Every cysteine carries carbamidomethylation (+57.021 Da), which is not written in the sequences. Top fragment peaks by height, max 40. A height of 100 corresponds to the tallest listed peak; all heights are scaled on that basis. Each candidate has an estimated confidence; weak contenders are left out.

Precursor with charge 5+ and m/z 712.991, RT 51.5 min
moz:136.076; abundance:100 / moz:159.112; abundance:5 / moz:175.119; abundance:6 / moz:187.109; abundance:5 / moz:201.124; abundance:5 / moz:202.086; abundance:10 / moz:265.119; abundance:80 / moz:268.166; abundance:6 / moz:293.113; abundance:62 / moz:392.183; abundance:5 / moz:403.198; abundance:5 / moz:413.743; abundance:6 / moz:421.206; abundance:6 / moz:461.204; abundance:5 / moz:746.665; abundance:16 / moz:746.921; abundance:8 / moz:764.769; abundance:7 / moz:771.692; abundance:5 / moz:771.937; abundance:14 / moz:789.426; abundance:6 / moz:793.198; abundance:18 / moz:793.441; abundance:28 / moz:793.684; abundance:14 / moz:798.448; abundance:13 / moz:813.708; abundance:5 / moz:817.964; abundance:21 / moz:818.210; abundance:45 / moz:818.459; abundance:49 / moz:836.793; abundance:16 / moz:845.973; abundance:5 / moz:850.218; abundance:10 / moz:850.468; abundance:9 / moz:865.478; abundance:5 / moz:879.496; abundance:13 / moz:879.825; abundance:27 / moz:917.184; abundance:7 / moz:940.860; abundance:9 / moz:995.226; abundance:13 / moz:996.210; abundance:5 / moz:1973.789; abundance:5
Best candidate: YEVSVYALKDTLTSRPAQGVITTLENVSPPRR
Est. probability: 0.90
Modifications: none
Chemical formula: C157H258N44O50
Theoretical neutral mass: 3559.8998 Da
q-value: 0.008
Taxon: Mus musculus
Residues the ladder does not order: Y1-E2, S4-V5, L12-R31
Fragment annotation:
| m/z | ion |
|---|---|
| 136.076 | imm Y |
| 265.119 | a2 |
| 293.113 | b2 |
| 879.825 | y24+++ isotope |
| 836.793 | y23+++ |
| 995.226 | y27+++ |
| 798.448 | y22+++ |
| 879.496 | y24+++ |
| 940.860 | y26+++ |
| 764.769 | y21+++ |
| 917.184 | y25+++ |
| 175.119 | y1 |
| 392.183 | b3 |
| 187.109 | int. VS |
| 461.204 | b4-H2O |
| 159.112 | int. VS-CO |

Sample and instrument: The sample analysed here came from Mus musculus. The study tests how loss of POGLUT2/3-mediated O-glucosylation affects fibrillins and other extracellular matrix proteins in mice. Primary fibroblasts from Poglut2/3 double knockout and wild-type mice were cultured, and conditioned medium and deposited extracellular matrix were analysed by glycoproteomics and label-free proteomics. Protease for the digest: trypsin. These are HCD spectra acquired on Q Exactive.